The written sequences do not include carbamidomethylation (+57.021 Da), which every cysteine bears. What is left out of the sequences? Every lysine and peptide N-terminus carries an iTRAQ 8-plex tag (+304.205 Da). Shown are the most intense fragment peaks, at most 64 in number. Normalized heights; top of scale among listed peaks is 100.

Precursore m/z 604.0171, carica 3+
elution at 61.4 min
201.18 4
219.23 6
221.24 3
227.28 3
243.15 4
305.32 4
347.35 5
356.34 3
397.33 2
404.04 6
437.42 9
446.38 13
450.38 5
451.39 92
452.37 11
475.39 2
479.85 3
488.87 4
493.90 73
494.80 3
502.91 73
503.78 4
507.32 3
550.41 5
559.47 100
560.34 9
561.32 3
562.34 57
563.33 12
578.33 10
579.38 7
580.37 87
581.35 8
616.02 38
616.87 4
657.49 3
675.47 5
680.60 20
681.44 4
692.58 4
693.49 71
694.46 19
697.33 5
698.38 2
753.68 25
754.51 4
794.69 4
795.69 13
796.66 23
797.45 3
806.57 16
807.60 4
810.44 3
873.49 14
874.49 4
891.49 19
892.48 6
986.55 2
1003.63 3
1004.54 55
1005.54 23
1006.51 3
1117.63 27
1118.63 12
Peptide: SDAPDTLLLEK
Estimated confidence: high
Runners-up: none
PTMs: only the fixed ones | Chemical formula: C66[13C]14H136N18[15N]2O26 | Theoretical neutral mass: 1809.0345 Da | Precursor mass error: -2.8 ppm | Bonds covered: 7 of 10 | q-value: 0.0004 | Measured neutral mass: 1809.029 Da | Stretches of unproven order: S1-D2, P4-T6
Fragment matches: 559.47 is b8^2+, 451.39 is y1, 580.37 is y2, 502.91 is b7^2+, 493.90 is b7-H2O^2+, 693.49 is y3, 562.34 is y2-H2O, 1004.54 is b7, 616.02 is b9^2+, 1117.63 is b8, 1005.54 is b7 isotope, 680.60 is b10^2+, 891.49 is b6, 694.46 is y3 isotope, 806.57 is y4, 873.49 is b6-H2O, 446.38 is b6^2+, 1118.63 is b8 isotope, 452.37 is y1 isotope, 578.33 is b3, 437.42 is b6-H2O^2+, 581.35 is y2 isotope, 892.48 is b6 isotope, 347.35 is y3^2+, 807.60 is y4 isotope, 874.49 is b6-H2O isotope, 1003.63 is y6-NH3, 507.32 is b2, 986.55 is b7-H2O

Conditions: This sample is of Rattus rattus origin. The sample was digested using trypsin. For these measurements the instrument was LTQ Orbitrap Velos and fragmentation was done by CID. Fragment m/z values are accurate only to about 0.5.